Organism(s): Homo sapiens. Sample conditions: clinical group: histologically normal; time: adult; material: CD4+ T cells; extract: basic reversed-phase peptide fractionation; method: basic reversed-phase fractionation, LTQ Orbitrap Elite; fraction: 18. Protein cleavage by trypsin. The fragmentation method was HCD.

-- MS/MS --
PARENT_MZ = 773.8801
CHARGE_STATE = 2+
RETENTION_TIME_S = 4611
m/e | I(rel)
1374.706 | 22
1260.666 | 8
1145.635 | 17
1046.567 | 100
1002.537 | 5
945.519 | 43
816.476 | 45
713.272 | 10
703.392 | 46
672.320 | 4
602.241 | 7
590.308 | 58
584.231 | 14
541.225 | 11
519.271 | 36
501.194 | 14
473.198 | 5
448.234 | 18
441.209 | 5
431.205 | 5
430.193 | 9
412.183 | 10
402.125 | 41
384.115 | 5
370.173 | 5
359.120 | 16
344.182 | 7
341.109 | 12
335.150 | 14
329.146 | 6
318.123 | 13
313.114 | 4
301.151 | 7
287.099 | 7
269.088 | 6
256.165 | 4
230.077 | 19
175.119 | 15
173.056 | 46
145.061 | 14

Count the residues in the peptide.
Number of residues: 14.

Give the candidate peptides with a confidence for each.
[+43.0058]-EGGDVTELLAALC[+57.0215]R, probability 99%

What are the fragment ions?
145.061 = a1, 173.056 = b1, 175.119 = y1, 230.077 = b2, 256.165 = internal LAA, 269.088 = b3-H2O, 287.099 = b3, 318.123 = y2-NH3, 329.146 = internal GGDV, 335.150 = y2, 344.182 = internal TEL, 384.115 = b4-H2O, 402.125 = b4, 431.205 = y3-NH3, 448.234 = y3, 473.198 = a5, 501.194 = b5, 519.271 = y4, 584.231 = b6-H2O, 590.308 = y5, 602.241 = b6, 703.392 = y6, 713.272 = b7-H2O, 816.476 = y7, 945.519 = y8, 1046.567 = y9, 1145.635 = y10, 1260.666 = y11, 1374.706 = y13

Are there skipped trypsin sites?
None were missed.

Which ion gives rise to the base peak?
At m/z 1046.567: y9, corresponding to the last 9 residues (TELLAALCR), charge 1+.

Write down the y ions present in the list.
y1, y2, y3, y4, y5, y6, y7, y8, y9, y10, y11 and y13.